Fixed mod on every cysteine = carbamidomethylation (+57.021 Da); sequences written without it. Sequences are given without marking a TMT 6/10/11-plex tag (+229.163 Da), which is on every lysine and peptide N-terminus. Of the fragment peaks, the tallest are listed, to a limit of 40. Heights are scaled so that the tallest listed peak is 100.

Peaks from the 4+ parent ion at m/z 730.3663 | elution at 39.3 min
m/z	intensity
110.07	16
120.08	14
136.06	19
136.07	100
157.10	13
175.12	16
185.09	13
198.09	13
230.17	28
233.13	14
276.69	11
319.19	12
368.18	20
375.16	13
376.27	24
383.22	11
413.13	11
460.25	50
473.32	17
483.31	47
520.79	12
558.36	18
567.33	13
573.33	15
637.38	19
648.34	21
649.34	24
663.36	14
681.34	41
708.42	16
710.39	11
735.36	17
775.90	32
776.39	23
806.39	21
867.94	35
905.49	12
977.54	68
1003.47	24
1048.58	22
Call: LAS(ph)PGAGGTYPSPYNQAPVAHLPTSR, 90%
Mods: phosphorylation on S3
Formula: C124[13C]4H198N34[15N]O41P
Monoisotopic mass: 2917.4327 Da
Error: +1.2 ppm
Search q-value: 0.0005
Precursor neutral mass: 2917.436 Da
Residues whose order the peaks leave open: L1-G5, G7-Y10, P11-S12, P13-Q16, P18-A20, P23-S25
Matched peaks:
m/z 175.12: y1
m/z 460.25: y4
m/z 573.33: y5
m/z 710.39: y6
m/z 977.54: y9
m/z 1048.58: y10
m/z 775.90: y14++
m/z 867.94: y16++
m/z 735.36: b5
m/z 806.39: b6
m/z 483.31: b3-H3PO4
m/z 637.38: b5-H3PO4
m/z 708.42: b6-H3PO4
m/z 1003.47: b9-H2O
m/z 157.10: internal PS-CO
m/z 185.09: internal PS
m/z 375.16: internal PYN
m/z 110.07: imm. H
m/z 136.07: imm. Y
m/z 230.17: tag ion

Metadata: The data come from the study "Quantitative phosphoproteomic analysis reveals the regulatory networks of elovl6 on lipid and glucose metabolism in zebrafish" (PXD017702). The origin of the sample is Danio rerio. Experimental condition: material: liver; extract: IMAC phosphopeptide enrichment; tmt mix: wild type and elovl6 knockout livers. enzyme=trypsin. Fragment spectra were generated by HCD and measured on Q Exactive Plus.